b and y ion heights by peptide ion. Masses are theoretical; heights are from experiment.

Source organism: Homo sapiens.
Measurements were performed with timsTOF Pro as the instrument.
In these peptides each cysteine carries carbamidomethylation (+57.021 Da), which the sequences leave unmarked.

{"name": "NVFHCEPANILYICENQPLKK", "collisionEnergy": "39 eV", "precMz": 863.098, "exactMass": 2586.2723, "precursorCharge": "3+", "mz_array": [591.772, 535.230, 565.305, 727.446, 485.345, 787.319, 1045.524, 1100.501, 856.489, 658.277, 508.763, 1187.588, 1016.519, 1051.975, 1114.054, 1069.452, 955.409, 442.690, 648.314, 1292.667, 498.246, 729.845, 703.379, 1129.603, 1295.620, 613.403, 1182.536], "intensity_array": [10000, 6782, 5806, 4253, 4194, 4080, 3850, 3506, 3218, 3047, 2932, 2932, 2874, 2413, 2413, 2241, 2126, 2069, 1724, 1609, 1552, 1437, 1379, 1322, 1322, 1149, 575], "annotation": ["b10++", "b9++", "y9++", "y6", "y4", "b6", "y17++", "b18++", "y7", "b5", "y8++", "y19++", "y8", "b17++", "y18++", "b9", "b8", "b7++", "b11++", "y10", "b4", "b12++", "y11++", "y9", "b11", "y5", "b10"]}

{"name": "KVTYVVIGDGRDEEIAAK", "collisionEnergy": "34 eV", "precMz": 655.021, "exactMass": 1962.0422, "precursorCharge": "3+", "mz_array": [868.447, 494.757, 637.323, 289.187, 817.923, 736.391, 781.396, 552.270, 580.781, 803.503, 975.551, 917.981, 686.857, 908.976, 591.350, 652.354, 988.506, 228.171, 1273.638, 1160.554, 1634.838, 402.271, 218.150, 492.282, 488.279, 837.938, 1471.775, 690.419, 531.314, 1103.533, 466.246, 775.383], "intensity_array": [10000, 7832, 7417, 6582, 6333, 5918, 5918, 5415, 5332, 5166, 5000, 4834, 4751, 4751, 4583, 4500, 4417, 4333, 4333, 3584, 3416, 3333, 3250, 3083, 3000, 2749, 2583, 2333, 1833, 1000, 917, 917], "annotation": ["y16++", "y9++", "y12++", "y3", "y15++", "y14++", "b14++", "y10++", "y11++", "b7", "b9", "y17++", "y13++", "b17++", "b5", "b12++", "y9", "b2", "y12", "y11", "y15", "y4", "y2", "b4", "b9++", "b15++", "y14", "b6", "y5", "y10", "y8++", "y7"]}

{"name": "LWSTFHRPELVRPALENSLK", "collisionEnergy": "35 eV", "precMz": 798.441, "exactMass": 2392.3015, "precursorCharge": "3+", "mz_array": [1024.047, 761.917, 1004.060, 1067.563, 1047.576, 1267.658, 871.488, 461.272, 1140.616, 590.314, 967.026, 1124.105, 1154.574, 1025.532, 347.229, 902.504, 928.479, 300.171, 634.333, 620.375], "intensity_array": [10000, 5669, 4961, 4646, 4487, 4409, 4016, 3938, 3938, 3779, 3779, 3779, 3779, 3542, 3308, 2913, 2834, 866, 866, 787], "annotation": ["b17++", "b12++", "y17++", "b18++", "y18++", "b10", "y8", "y4", "y19++", "y5", "b16++", "b19++", "b9", "b8", "y3", "b15++", "b7", "b2", "b10++", "y11++"]}

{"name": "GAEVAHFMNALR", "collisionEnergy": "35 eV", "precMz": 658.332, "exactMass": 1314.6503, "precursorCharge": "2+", "mz_array": [751.392, 888.451, 604.324, 959.488, 565.273, 258.108, 357.177, 712.341, 359.240, 288.203, 428.214, 473.283, 843.382, 1058.556, 1028.462, 957.425], "intensity_array": [10000, 8701, 5054, 4736, 4385, 4351, 3755, 3545, 2913, 2737, 2280, 1965, 1754, 1685, 842, 351], "annotation": ["y6", "y7", "y5", "y8", "b6", "b3", "b4", "b7", "y3", "y2", "b5", "y4", "b8", "y9", "b10", "b9"]}

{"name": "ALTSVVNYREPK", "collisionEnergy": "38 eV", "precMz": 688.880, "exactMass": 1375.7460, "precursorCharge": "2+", "mz_array": [905.484, 692.373, 806.416, 1091.584, 848.451, 472.277, 1004.552, 244.166, 286.176, 529.309, 1192.632, 1133.595, 571.345, 373.208], "intensity_array": [10000, 8232, 7617, 5918, 5444, 5034, 4695, 4082, 3538, 3538, 2925, 1700, 1632, 681], "annotation": ["y7", "y5", "y6", "y9", "b8", "b5", "y8", "y2", "b3", "y4", "y10", "b10", "b6", "y3"]}

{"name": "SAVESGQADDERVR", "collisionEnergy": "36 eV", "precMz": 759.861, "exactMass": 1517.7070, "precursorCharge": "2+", "mz_array": [730.337, 988.481, 474.219, 674.358, 659.299, 430.288, 559.331], "intensity_array": [10000, 6172, 2766, 2554, 2340, 2128, 2128], "annotation": ["b8", "y8", "b5", "y5", "b7", "y3", "y4"]}

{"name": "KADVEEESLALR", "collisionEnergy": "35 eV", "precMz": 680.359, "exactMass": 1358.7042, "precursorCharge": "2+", "mz_array": [315.166, 946.484, 688.399, 288.203, 472.324, 817.441, 672.320, 1160.579, 559.356, 414.235, 801.362, 1045.552, 1231.616, 543.277, 359.240, 888.395, 1001.479], "intensity_array": [10000, 9058, 7778, 6836, 5386, 5215, 5044, 4443, 4272, 3162, 3162, 2991, 2905, 2222, 1025, 854, 854], "annotation": ["b3", "y8", "y6", "y2", "y4", "y7", "b6", "y10", "y5", "b4", "b7", "y9", "y11", "b5", "y3", "b8", "b9"]}

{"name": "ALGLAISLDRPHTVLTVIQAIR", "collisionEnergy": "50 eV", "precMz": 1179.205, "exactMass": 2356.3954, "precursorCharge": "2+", "mz_array": [913.583, 288.203, 487.299, 426.271, 359.240, 739.471], "intensity_array": [10000, 8623, 6001, 5874, 4624, 1500], "annotation": ["y8", "y2", "y4", "b5", "y3", "b8"]}

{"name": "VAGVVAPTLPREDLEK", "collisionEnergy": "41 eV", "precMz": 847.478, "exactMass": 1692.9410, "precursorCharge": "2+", "mz_array": [426.271, 228.134, 327.203, 389.239, 1197.647, 695.409, 1367.753, 789.410, 886.463, 808.493, 1268.684, 1100.595, 633.309, 497.308, 594.361], "intensity_array": [10000, 9893, 8828, 7236, 6597, 5850, 4680, 4468, 3936, 3191, 3191, 2979, 2874, 2659, 1277], "annotation": ["b5", "b3", "b4", "y3", "y10", "b8", "y12", "y6", "y7", "b9", "y11", "y9", "y5", "b6", "b7"]}